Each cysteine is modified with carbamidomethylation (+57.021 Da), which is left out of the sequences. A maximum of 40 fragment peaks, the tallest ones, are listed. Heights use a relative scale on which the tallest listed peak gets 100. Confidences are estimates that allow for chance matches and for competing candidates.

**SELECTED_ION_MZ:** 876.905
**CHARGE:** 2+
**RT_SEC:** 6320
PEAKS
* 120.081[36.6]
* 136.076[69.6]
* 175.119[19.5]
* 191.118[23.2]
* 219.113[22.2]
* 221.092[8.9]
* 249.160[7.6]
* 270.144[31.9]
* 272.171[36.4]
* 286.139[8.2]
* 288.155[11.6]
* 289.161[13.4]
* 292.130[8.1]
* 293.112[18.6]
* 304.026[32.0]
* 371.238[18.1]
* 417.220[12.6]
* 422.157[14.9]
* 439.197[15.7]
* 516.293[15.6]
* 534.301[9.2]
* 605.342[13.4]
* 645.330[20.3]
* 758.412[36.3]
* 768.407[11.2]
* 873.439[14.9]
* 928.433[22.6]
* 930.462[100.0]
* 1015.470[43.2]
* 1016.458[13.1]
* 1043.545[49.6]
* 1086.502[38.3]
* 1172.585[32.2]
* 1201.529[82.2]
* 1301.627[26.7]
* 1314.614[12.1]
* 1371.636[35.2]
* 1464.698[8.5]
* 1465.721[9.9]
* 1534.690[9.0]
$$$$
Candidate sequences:
#1 FAYGIDASCYAYVPR - firm, 99%
PTMs: only the fixed ones
Formula: C81H113N19O23S
Monoisotopic mass: 1751.7977 Da
Matched intensity: 55%
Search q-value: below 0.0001
From protein: D-lactate dehydrogenase (cytochrome) (HCBAA847_2221, A0AAI8MQB9)
Measured neutral mass: 1751.795 Da
Residues whose order the peaks leave open: F1-A2
Ion assignments: 120.08 = immonium F, 136.08 = immonium Y, 175.12 = y1, 191.12 = a2, 219.11 = b2, 221.09 = internal-YG, 272.17 = y2, 286.14 = internal-GID, 292.13 = internal-AYG, 371.24 = y3, 439.20 = b4, 516.29 = y4-H2O, 534.30 = y4, 605.34 = y5, 768.41 = y6, 928.43 = y7, 1015.47 = y8, 1086.50 = y9, 1201.53 = y10, 1314.61 = y11, 1371.64 = y12, 1534.69 = y13
Looks chimeric with: SSLYEEIGDIEVQGGR, 2+, precursor 876.43. Ions: 288.16 = b3, 289.16 = y3, 417.22 = y4, 645.33 = y6, 758.41 = y7, 873.44 = y8, 930.46 = y9, 1043.55 = y10, 1172.59 = y11, 1301.63 = y12, 1464.70 = y13

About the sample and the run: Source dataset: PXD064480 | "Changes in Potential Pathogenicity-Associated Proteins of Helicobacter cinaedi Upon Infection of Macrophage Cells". Species sampled: Helicobacter cinaedi CCUG 18818 = ATCC BAA-847. Recorded for this sample: strain: ATCC BAA-847. The sample was digested using trypsin. Note that the instrument was Q Exactive HF.